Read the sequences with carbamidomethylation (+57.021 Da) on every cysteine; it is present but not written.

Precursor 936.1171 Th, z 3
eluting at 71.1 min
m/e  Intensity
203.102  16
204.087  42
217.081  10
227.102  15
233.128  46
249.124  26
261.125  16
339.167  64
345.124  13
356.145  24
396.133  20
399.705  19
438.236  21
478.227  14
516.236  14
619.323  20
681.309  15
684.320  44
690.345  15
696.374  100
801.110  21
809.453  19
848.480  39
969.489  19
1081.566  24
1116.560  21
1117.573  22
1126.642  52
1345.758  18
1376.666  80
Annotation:
mz,ion
203.102,b2
345.124,int PCS
356.145,int PEE
681.309,int PYFCL
684.320,int PEEITN
696.374,y6
809.453,y7
969.489,y8
1116.560,y9
1117.573,y9 M+1
1376.666,y11
What it could be:
  TTPEEITNPCSSIPYFCLPTFGFK	probable, 90%
Modifications: only the fixed ones; Elemental formula: C128H188N28O39S2; Explained intensity: 43%; Backbone bonds with an ion: 6 of 23; Source protein: Integrin beta-6 (Itgb6, Q9Z0T9); Residues the ladder does not order: P3-I13, P14-Y15, P19-K24

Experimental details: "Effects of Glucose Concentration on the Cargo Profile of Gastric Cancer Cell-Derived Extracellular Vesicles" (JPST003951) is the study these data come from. The sample originates from Mus musculus. Recorded for this sample: strain: GAN-KP gastric cancer cells; material: extracellular vesicles from conditioned medium. The proteins were cleaved with trypsin. Instrument | Q Exactive.